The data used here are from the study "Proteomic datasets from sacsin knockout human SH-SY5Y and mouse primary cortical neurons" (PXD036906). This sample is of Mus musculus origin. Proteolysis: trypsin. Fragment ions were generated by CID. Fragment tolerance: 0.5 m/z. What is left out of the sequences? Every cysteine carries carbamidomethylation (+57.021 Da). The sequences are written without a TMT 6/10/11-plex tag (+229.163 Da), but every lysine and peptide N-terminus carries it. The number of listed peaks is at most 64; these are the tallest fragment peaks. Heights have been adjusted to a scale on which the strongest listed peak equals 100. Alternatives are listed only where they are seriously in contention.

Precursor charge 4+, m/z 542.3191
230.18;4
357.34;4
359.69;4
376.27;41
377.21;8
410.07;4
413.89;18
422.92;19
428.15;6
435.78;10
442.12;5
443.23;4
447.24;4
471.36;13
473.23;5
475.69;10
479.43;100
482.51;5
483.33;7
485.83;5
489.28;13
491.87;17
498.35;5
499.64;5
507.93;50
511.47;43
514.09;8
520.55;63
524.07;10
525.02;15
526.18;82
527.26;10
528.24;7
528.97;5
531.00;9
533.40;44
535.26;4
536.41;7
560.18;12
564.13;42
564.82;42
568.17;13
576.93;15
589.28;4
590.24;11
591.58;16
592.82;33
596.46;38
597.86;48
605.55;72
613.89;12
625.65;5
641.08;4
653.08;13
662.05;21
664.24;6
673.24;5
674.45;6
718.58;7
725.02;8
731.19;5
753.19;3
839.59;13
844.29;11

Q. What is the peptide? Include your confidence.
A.
1. VNNSSLIGLGYTQTLK 0.99

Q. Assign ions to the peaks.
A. 376.27: y1+; 489.28: y2+; 590.24: y3+; 491.87: y6++; 520.55: y7++; 576.93: y8++; 605.55: y9++; 662.05: y10++; 844.29: b6+; 422.92: b6++; 507.93: b8++; 564.82: b9++; 592.82: b10++; 674.45: b11++; 725.02: b12++; 839.59: b14++; 471.36: y2-H2O+; 653.08: y10-H2O++; 377.21: y1+ 13C

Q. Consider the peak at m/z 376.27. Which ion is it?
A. The signal at m/z 376.27 corresponds to y1+, namely the last residue (K), charge 1+.